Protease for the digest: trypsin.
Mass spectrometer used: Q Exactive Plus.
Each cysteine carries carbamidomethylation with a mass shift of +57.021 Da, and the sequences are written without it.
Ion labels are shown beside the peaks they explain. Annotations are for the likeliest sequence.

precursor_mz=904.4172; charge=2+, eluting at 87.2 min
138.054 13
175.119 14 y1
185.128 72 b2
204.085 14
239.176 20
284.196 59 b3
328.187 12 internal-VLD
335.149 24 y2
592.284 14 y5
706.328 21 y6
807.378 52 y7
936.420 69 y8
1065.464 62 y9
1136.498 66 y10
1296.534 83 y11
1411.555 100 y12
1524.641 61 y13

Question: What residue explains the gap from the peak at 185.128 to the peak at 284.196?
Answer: Observed difference: 99.068. Matching residue: valine (V). Residue mass: 99.068.

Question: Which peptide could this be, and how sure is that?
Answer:
#1 LAVLDCAEETNSAVCR [secure, 99%]

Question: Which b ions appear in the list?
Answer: b2 and b3.

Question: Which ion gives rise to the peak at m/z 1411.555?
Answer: The peak at m/z 1411.555 is y12: the last 12 residues (DCAEETNSAVCR), charge 1+.

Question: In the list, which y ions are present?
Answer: y1, y2, y5, y6, y7, y8, y9, y10, y11, y12 and y13.

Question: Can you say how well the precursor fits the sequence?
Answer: Computed m/z 904.4193, giving -2.3 ppm error.